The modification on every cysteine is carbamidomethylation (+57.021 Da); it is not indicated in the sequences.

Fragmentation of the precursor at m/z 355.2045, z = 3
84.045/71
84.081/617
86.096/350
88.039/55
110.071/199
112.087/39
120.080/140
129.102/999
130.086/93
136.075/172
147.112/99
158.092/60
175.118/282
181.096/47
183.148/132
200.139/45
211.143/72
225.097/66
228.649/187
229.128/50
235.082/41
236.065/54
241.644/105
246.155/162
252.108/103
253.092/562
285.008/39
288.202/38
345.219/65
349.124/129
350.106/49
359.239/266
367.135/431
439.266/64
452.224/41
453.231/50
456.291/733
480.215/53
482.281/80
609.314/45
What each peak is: 175.118 -> y1+ +R; 246.155 -> y2+ +A; 359.239 -> y3+ +L; 456.291 -> y4+ +P; 228.649 -> y4++; 253.092 -> b2+ +DH; 367.135 -> b3+ +N; 480.215 -> b4+ +L; 158.092 -> y1-NH3+; 229.128 -> y2-NH3+; 439.266 -> y4-NH3+; 235.082 -> b2-H2O+; 349.124 -> b3-H2O+; 350.106 -> b3-NH3+; 88.039 -> a1+; 225.097 -> a2+; 452.224 -> a4+; 183.148 -> internal-PL-CO; 211.143 -> internal-PL; 252.108 -> internal-HN; 84.081 -> imm(K-NH3); 86.096 -> imm(L/I); 110.071 -> imm(H); 112.087 -> imm(R-NH3)
Peptide matches:
  DHNLKPLAR | near certain
PTMs: none
Mass error: -1.6 ppm
Matched intensity: 69%
Measured neutral mass: 1062.592 Da

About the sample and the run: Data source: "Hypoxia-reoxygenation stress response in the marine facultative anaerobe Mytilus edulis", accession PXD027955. Sample origin: Mytilus edulis. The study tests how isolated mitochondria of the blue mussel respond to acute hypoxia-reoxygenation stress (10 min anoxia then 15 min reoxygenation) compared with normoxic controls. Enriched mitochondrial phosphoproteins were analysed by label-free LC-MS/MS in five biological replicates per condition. Conditions of this sample: material: digestive gland mitochondria; extract: phosphoprotein enrichment; treatment: normoxic control. The protease used was trypsin. What were the spectra measured on? Q Exactive.